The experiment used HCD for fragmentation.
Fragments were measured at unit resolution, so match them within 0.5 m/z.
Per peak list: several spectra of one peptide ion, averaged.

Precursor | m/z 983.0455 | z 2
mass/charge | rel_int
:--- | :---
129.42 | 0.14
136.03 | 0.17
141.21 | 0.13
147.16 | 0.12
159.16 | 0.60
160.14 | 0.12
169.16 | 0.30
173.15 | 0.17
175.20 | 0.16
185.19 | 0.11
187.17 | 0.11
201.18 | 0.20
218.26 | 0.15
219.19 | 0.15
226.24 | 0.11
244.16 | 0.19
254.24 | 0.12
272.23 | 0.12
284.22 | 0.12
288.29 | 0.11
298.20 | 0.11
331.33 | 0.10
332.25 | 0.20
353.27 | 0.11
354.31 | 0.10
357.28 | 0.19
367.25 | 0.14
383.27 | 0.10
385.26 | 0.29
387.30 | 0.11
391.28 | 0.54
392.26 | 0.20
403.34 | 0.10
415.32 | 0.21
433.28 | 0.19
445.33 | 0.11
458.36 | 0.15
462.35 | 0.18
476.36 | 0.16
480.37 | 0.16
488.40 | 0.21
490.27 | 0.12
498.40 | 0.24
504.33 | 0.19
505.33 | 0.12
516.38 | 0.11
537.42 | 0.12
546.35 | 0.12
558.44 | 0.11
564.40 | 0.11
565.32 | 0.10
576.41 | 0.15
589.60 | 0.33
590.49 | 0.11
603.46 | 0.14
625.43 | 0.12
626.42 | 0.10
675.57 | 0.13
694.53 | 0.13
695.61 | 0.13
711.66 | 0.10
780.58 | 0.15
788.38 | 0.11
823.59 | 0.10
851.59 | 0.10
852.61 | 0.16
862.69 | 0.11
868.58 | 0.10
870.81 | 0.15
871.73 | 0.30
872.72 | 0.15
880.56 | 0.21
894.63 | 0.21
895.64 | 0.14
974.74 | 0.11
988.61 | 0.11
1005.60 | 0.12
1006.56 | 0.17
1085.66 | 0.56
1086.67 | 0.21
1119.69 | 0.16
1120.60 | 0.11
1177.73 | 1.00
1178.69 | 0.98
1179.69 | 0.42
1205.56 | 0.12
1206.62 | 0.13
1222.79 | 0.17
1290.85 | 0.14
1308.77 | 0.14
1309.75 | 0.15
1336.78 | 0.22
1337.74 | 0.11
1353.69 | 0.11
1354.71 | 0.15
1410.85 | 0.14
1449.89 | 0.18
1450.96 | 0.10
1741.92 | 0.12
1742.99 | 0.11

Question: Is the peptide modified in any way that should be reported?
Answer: Negative.

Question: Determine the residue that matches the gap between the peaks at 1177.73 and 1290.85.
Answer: For a gap of 113.12, the match is leucine or isoleucine (L/I), with residue mass 113.08.

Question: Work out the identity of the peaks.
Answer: 147.16: y1 +K, 218.26: y2 +A, 331.33: y3 +L, 462.35: y4 +M, 576.41: y5 +N, 675.57: y6 +V, 988.61: y9 +AEI, 1085.66: y10 +P, 1222.79: y11 +H, 1336.78: y12 +N, 1449.89: y13 +I, 201.18: b2 +SL, 403.34: b4 +TT, 516.38: b5 +I, 880.56: b8 +INH, 1177.73: b11 +PAE, 589.60: b11(2+), 1290.85: b12 +I, 445.33: y4-NH3, 558.44: y5-H2O, 284.22: b3-H2O, 385.26: b4-H2O, 498.40: b5-H2O, 173.15: a2, 488.40: a5, 852.61: a8, 1086.67: y10+i, 1337.74: y12+i, 1450.96: y13+i

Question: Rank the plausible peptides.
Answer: SLTTIINHPAEIVNMLAK (0.99)